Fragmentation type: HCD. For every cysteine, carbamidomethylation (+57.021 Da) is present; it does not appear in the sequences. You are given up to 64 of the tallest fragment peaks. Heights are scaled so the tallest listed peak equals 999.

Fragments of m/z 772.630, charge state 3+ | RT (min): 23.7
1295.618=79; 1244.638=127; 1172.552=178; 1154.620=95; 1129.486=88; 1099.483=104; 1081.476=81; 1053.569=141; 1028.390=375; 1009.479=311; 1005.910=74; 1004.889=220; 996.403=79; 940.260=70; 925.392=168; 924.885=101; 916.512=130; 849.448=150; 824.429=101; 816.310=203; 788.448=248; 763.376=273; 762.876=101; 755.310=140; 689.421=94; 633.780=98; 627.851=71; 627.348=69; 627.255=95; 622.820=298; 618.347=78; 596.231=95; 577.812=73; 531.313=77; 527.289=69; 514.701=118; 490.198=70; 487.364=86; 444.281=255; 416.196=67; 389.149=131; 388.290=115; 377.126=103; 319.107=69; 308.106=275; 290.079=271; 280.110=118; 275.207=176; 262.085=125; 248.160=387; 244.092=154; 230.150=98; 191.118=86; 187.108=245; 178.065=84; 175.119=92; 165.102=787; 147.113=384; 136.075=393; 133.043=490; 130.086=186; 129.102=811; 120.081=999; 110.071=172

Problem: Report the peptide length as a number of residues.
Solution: It contains 18 residues.

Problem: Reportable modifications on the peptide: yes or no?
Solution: The answer is no.

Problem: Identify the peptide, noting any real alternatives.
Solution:
1. FCCGTCDDQYCCSDVLKK [very likely]

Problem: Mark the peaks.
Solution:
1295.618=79 ?; 1244.638=127 ?; 1172.552=178 y9; 1154.620=95 ?; 1129.486=88 ?; 1099.483=104 ?; 1081.476=81 ?; 1053.569=141 ?; 1028.390=375 ?; 1009.479=311 y8; 1005.910=74 ?; 1004.889=220 y16^2; 996.403=79 y16-17^2; 940.260=70 ?; 925.392=168 y15^2 isotope; 924.885=101 y15^2; 916.512=130 ?; 849.448=150 y7; 824.429=101 ?; 816.310=203 ?; 788.448=248 ?; 763.376=273 ?; 762.876=101 ?; 755.310=140 ?; 689.421=94 y6; 633.780=98 ?; 627.851=71 ?; 627.348=69 ?; 627.255=95 ?; 622.820=298 ?; 618.347=78 ?; 596.231=95 ?; 577.812=73 ?; 531.313=77 ?; 527.289=69 ?; 514.701=118 ?; 490.198=70 ?; 487.364=86 y4; 444.281=255 ?; 416.196=67 ?; 389.149=131 ?; 388.290=115 y3; 377.126=103 ?; 319.107=69 int CGT; 308.106=275 b2; 290.079=271 ?; 280.110=118 a2; 275.207=176 y2; 262.085=125 ?; 248.160=387 ?; 244.092=154 ?; 230.150=98 ?; 191.118=86 ?; 187.108=245 ?; 178.065=84 ?; 175.119=92 ?; 165.102=787 ?; 147.113=384 y1; 136.075=393 imm. Y; 133.043=490 imm. C(cam); 130.086=186 y1-17; 129.102=811 y1-18; 120.081=999 imm. F; 110.071=172 ?

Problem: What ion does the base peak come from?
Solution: m/z 120.081 is due to imm. F, that is, the immonium ion of phenylalanine.